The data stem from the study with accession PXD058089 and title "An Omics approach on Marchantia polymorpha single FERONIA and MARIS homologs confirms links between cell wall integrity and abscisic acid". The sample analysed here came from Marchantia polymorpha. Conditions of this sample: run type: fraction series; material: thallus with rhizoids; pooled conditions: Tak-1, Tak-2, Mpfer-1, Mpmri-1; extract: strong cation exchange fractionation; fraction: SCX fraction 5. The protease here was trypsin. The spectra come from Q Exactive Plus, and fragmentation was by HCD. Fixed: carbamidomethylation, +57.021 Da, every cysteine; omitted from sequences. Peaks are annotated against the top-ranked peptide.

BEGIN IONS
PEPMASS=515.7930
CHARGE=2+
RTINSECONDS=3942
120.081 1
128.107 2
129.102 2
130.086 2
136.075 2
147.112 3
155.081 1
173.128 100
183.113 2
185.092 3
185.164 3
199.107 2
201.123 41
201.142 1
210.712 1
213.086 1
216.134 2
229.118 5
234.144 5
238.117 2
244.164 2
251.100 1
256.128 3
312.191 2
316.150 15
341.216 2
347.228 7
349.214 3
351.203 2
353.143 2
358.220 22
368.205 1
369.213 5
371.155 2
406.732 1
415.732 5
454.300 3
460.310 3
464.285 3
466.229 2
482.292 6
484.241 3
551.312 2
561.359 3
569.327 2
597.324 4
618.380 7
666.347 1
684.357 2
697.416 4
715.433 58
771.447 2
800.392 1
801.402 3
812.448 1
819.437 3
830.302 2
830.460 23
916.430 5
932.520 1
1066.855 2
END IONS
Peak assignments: {"129.102": "y1-H2O", "130.086": "y1-NH3", "147.112": "y1", "155.081": "internal PG", "173.128": "a2", "183.113": "b2-H2O", "185.092": "internal DP-CO", "201.123": "b2", "213.086": "internal DP", "216.134": "y2-H2O", "229.118": "internal LD", "234.144": "y2", "238.117": "internal PGT-H2O", "256.128": "internal PGT", "316.150": "b3", "347.228": "y3", "349.214": "y7-H2O++", "358.220": "y7++", "369.213": "internal PGTI", "371.155": "internal DPGT", "406.732": "y8-H2O++", "415.732": "y8++", "460.310": "y4", "482.292": "internal PGTIL", "561.359": "y5", "569.327": "internal PGTILS", "618.380": "y6", "666.347": "b7-H2O", "684.357": "b7", "697.416": "y7-H2O", "715.433": "y7", "812.448": "y8-H2O", "830.460": "y8"}
First choice: SLDPGTILSK
Est. probability: 99%
Modified residues: none; Error: +0.8 ppm; Explained intensity: 85%; Bonds covered: 8 of 9; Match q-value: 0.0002; Taxon: Marchantia polymorpha; Order not shown by the fragments: S1-L2